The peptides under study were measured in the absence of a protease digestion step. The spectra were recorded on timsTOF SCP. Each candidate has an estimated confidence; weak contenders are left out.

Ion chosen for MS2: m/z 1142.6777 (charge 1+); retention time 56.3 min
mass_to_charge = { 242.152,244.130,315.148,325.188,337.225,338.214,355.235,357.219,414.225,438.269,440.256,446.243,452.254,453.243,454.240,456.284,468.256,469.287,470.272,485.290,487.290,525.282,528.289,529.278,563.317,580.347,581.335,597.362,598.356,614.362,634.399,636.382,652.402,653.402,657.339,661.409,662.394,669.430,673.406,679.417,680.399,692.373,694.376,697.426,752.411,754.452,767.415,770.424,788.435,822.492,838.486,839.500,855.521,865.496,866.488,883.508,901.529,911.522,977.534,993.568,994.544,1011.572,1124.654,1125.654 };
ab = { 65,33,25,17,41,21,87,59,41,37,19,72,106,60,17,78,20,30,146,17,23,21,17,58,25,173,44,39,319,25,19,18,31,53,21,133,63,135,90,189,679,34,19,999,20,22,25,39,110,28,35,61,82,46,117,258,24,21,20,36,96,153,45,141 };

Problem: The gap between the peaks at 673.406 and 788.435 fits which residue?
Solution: The residue mass of aspartate (D) is 115.027, which matches the gap of 115.029.

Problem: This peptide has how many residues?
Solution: A total of 9 residues.

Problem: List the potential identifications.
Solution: QLIDKVWQL (0.99)

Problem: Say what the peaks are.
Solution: 446.243 -> y3, 673.406 -> y5, 788.435 -> y6, 901.529 -> y7, 242.152 -> b2, 355.235 -> b3, 470.272 -> b4, 598.356 -> b5, 697.426 -> b6, 883.508 -> b7, 1011.572 -> b8, 528.289 -> y4-NH3, 770.424 -> y6-H2O, 452.254 -> b4-H2O, 453.243 -> b4-NH3, 580.347 -> b5-H2O, 581.335 -> b5-NH3, 679.417 -> b6-H2O, 680.399 -> b6-NH3, 865.496 -> b7-H2O, 866.488 -> b7-NH3, 993.568 -> b8-H2O, 994.544 -> b8-NH3, 669.430 -> a6, 855.521 -> a7, 1124.654 -> precursor-H2O, 1125.654 -> precursor-NH3, 244.130 -> DK internal, 315.148 -> WQ internal, 357.219 -> IDK internal, 456.284 -> IDKV internal, 529.278 -> DKVW internal, 454.240 -> b4-NH3 isotope

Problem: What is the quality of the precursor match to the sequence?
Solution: Taking 1142.6568 as the calculated m/z, the error equals +18.3 ppm.

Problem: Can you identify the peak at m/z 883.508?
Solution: The peak at m/z 883.508 is the ion b7, which here means the first 7 residues (QLIDKVW), charge 1+.

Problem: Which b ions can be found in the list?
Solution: b2, b3, b4, b5, b6, b7 and b8.